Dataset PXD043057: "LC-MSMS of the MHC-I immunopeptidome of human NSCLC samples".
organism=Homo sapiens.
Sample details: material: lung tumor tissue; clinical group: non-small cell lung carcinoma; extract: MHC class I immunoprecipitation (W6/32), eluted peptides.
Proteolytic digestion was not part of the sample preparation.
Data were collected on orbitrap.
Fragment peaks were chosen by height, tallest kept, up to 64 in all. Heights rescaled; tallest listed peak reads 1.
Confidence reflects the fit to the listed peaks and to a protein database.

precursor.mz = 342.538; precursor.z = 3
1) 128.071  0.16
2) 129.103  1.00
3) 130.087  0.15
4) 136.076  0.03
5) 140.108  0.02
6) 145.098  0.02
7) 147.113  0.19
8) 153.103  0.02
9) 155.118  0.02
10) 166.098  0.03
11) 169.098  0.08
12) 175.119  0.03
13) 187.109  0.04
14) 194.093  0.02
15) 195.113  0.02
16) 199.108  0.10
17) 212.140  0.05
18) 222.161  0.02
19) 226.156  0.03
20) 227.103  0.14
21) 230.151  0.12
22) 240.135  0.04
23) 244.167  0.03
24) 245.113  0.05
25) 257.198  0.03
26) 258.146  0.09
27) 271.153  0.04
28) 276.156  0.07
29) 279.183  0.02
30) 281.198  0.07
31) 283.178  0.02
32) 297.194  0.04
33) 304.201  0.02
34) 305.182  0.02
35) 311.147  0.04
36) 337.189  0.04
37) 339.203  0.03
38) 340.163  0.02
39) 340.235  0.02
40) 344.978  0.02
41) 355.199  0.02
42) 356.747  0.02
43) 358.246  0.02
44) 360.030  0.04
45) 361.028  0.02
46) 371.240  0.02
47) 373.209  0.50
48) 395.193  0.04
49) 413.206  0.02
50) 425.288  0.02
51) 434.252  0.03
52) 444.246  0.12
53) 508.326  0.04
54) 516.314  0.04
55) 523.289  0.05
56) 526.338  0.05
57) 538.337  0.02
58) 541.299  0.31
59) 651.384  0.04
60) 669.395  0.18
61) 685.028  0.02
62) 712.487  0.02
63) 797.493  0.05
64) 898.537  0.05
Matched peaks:
| m/z | ion |
|---|---|
| 147.113 | y1 +K |
| 276.156 | y2 +E |
| 373.209 | y3 +P |
| 187.109 | y3 2+ |
| 444.246 | y4 +A |
| 541.299 | y5 +P |
| 271.153 | y5 2+ |
| 669.395 | y6 +K |
| 797.493 | y7 +K |
| 129.103 | y1-H2O |
| 130.087 | y1-NH3 |
| 258.146 | y2-H2O |
| 355.199 | y3-H2O |
| 523.289 | y5-H2O |
| 651.384 | y6-H2O |
| 339.203 | b3-H2O |
| 169.098 | internal PA |
| 199.108 | internal PE-CO |
| 226.156 | internal KP |
| 227.103 | internal PE |
| 257.198 | internal KK |
| 297.194 | internal KPA |
| 395.193 | internal PAPE |
| 425.288 | internal KKPA |
Likeliest peptide: VEKKPAPEK
Estimated probability: 99%
Modified residues: none
Molecular formula: C46H80N12O14
Explained intensity: 72%
Backbone bonds with an ion: 7 of 8
Protein match: Msx2-interacting protein (SPEN, Q96T58)
Precursor neutral mass: 1024.592 Da
Order not shown by the fragments: V1-E2